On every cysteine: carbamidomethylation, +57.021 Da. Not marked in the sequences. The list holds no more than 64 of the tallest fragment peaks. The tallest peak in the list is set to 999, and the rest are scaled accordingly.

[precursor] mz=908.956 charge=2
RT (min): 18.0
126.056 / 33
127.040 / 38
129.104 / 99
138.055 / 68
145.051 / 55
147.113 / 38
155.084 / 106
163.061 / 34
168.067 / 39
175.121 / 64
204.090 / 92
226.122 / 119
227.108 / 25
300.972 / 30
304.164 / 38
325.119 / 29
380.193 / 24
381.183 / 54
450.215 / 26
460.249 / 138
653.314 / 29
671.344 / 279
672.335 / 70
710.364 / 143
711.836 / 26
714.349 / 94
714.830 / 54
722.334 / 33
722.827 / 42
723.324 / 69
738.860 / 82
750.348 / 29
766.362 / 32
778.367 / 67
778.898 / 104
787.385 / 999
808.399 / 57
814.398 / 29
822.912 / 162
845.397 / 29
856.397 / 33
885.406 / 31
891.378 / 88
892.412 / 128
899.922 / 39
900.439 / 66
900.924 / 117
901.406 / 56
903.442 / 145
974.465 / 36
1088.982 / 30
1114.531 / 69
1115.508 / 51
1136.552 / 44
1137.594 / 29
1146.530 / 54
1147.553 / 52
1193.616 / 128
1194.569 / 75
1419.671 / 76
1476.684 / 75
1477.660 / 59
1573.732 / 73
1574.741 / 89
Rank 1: ATAPGPEGGGTLHPNPTDK (99%)
Elemental formula: C77H121N23O28
Calculated mass: 1815.8751 Da
Bond coverage: 10 of 18
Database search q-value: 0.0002
Protein: Breast cancer anti-estrogen resistance protein 1 (BCAR1, P56945)
Residues: 610-628
Protein's organism: Homo sapiens
Observed mass: 1815.897 Da
Order not shown by the fragments: A1-T2, P6-G8, G9-L12, P14-N15, P16-T17
Matched peaks: y16++ 787.385, y6 671.344, y17++ 822.912, y4 460.249, b3-H2O 226.122, b2-H2O 155.084, y1-H2O 129.104, y16 isotope 1574.741, y15++ 738.860, y14 1419.671, y15 1476.684, y16 1573.732, b17++ 778.367, prec-NH3++ 900.439, y7 808.399, y11 1136.552, prec-H2O++ 899.922, y1 147.113, y17-NH3++ 814.398, y6-H2O 653.314, b5-H2O 380.193

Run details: The sample was sourced from Homo sapiens. Conditions of this sample: strain: HK-2; material: cells; treatment: sodium oxalate. Cleavage enzyme: trypsin. Acquisition: HCD on Q Exactive.